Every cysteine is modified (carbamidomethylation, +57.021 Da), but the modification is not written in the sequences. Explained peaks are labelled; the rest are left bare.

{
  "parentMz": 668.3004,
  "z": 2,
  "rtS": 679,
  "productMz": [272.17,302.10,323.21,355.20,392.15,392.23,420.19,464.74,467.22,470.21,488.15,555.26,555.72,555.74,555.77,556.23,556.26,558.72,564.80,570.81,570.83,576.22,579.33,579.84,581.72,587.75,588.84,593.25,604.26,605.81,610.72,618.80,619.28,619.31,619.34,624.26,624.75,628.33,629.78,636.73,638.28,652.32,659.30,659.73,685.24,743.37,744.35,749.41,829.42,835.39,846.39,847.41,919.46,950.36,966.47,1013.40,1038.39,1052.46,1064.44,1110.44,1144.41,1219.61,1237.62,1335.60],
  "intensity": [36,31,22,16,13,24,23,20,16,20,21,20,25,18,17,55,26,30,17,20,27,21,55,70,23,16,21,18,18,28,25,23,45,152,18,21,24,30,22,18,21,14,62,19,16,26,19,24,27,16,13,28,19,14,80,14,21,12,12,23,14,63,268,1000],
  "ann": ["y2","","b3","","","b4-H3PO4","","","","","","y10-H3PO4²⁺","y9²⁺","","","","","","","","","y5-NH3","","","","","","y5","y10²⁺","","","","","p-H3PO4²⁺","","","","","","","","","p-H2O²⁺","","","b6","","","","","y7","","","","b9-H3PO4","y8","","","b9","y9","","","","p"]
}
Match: KPPS(+79.97)PRPGS(+79.97)PR, probability 99%
Mods: phosphorylation on S4 and phosphorylation on S9 | Backbone bonds with an ion: 6 of 10 | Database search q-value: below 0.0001 | From protein: Killer cell lectin-like receptor subfamily G member 2 (KLRG2, A4D1S0) | Organism: Homo sapiens | Measured neutral mass: 1334.586 Da

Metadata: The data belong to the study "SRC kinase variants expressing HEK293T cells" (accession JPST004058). The sample was prepared from Homo sapiens. Recorded for this sample: strain: HEK293T; material: cell lysate; extract: TiO2 phosphopeptide enrichment. The proteins were cleaved with trypsin.